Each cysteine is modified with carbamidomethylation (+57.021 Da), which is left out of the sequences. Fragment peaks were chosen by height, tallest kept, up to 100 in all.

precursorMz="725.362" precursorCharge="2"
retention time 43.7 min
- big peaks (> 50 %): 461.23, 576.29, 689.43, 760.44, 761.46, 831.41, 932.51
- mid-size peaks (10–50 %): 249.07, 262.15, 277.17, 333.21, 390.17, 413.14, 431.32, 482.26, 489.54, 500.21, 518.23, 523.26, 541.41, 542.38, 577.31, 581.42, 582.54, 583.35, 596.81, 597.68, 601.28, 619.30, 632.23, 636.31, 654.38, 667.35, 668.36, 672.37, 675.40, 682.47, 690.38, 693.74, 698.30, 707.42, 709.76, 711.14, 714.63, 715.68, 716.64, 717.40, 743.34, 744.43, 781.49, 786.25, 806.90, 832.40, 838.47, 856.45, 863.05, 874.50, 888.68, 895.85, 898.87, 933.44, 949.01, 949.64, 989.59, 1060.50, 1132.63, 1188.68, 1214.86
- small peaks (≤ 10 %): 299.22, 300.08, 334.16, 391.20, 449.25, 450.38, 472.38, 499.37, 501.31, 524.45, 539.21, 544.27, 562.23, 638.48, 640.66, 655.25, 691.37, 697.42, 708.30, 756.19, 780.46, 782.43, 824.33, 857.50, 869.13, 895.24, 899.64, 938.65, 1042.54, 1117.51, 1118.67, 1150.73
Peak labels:
  262.15 y2
  300.08 b3-18
  333.21 y3
  390.17 y4
  391.20 y4 M+1
  461.23 y5
  500.21 b5-18
  518.23 b5
  523.26 y11^2
  576.29 y6
  577.31 y6 M+1
  601.28 b6-18
  619.30 b6
  672.37 b7-18 or y7-17
  689.43 y7
  716.64 parent-18^2
  743.34 b8-18 or y8-17
  760.44 y8
  831.41 y9
  832.40 y9 M+1
  856.45 b9-18
  857.50 b9-18 M+1
  874.50 b9
  932.51 y10
  933.44 y10 M+1
  989.59 b10
  1042.54 b11-18
  1060.50 b11
  1117.51 b12
  1132.63 y12
  1188.68 b13
Proposed sequence: STESLTAALDAGASR - near certain
Elemental formula: C58H100N18O25
Intensity explained: 49%
Cleavages seen: 11 of 14
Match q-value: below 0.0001
Source protein: 1-(5-phosphoribosyl)-5-[(5-phosphoribosylamino)methylideneamino] imidazole-4-carboxamide isomerase (hisA, U1FEH9)
Organism: Cutibacterium granulosum
Measured neutral mass: 1448.709 Da
Order not shown by the fragments: S1-E3, S14-R15

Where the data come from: Derived from Cutibacterium granulosum DSM 20700. Digested with trypsin. Spectra from Orbitrap Fusion Lumos, fragmentation method CID. The fragment scans are low resolution (about ±0.5 m/z).